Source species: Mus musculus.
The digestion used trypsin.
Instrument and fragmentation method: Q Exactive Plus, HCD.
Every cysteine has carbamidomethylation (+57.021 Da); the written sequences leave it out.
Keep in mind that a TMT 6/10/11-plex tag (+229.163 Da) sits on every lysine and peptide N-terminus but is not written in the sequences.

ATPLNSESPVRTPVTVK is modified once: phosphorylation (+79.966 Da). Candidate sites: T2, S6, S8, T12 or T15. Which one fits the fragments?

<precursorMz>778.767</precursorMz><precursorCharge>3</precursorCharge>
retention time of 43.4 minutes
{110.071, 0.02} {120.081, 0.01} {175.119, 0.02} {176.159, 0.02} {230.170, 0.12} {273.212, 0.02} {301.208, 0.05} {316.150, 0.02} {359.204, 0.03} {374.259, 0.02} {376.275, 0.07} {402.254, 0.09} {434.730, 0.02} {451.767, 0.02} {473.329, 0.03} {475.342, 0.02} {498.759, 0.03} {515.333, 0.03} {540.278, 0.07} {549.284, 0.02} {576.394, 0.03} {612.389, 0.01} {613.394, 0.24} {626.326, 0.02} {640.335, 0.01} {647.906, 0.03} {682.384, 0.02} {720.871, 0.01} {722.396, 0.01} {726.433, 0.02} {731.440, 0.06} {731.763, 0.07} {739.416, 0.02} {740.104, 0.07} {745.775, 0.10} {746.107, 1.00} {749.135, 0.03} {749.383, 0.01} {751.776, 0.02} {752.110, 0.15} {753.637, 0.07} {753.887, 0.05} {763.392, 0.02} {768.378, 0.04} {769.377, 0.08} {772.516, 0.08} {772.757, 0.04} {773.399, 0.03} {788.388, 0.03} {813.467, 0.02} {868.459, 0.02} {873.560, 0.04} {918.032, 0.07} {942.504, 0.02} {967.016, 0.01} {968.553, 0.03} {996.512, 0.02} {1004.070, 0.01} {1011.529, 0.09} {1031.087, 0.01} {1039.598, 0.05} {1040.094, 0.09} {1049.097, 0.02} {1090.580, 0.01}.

S8 is the site: ATPLNSES(ph)PVRTPVTVK. Compatible with b6 at 813.467 and b7 at 942.504: S8. Not compatible: S6. The ion evidence from y7²⁺ at 515.333, y9²⁺ at 613.394 and y6 at 873.560 matches a modified S8 and not a modification on T12. The evidence from b2 at 402.254, b5 at 726.433 and b7 at 942.504 fits S8 and not T2.

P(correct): 99%
Fragment assignments: [(376.275, "y1 +K"), (475.342, "y2 +V"), (576.394, "y3 +T"), (772.516, "y5 +PV"), (873.560, "y6 +T"), (515.333, "y7²⁺ +R"), (613.394, "y9²⁺ +PV"), (967.016, "y15²⁺"), (301.208, "b1 +A"), (402.254, "b2 +T"), (612.389, "b4 +PL"), (726.433, "b5 +N"), (813.467, "b6 +S"), (942.504, "b7 +E"), (647.906, "y10-H3PO4²⁺"), (918.032, "y15-H3PO4²⁺"), (968.553, "y16-H3PO4²⁺"), (1011.529, "b8-H3PO4"), (682.384, "b11-H3PO4²⁺"), (273.212, "a1"), (374.259, "a2"), (746.107, "precursor-H3PO4³⁺"), (772.757, "precursor-H2O³⁺"), (230.170, "whole tag")]